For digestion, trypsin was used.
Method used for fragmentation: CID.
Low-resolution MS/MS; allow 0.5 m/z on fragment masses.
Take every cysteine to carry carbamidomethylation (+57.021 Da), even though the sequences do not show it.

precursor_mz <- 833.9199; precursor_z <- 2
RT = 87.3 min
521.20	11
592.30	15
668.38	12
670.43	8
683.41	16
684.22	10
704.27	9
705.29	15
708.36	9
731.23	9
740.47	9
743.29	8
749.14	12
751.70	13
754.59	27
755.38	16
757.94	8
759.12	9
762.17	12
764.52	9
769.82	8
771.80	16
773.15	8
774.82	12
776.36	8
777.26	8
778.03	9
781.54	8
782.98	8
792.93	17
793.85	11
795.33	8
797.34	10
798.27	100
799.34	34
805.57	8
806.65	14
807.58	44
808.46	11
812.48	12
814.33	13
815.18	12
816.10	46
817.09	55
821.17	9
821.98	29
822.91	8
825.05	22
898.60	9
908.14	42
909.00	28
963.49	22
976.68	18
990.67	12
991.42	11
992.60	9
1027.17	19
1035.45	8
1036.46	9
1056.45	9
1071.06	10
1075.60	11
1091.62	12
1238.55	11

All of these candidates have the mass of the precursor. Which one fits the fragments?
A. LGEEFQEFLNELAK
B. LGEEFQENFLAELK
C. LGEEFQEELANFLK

Answer: C
Ion matches (b and y): 7 for A, 7 for B and 11 for C.

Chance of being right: 99%
Interpreted peaks: y4 521.20, y5 592.30, b6 704.27, y6 705.29, precursor-H2O^2 825.05, y8 963.49, b9 1075.60, y9 1091.62, y10 1238.55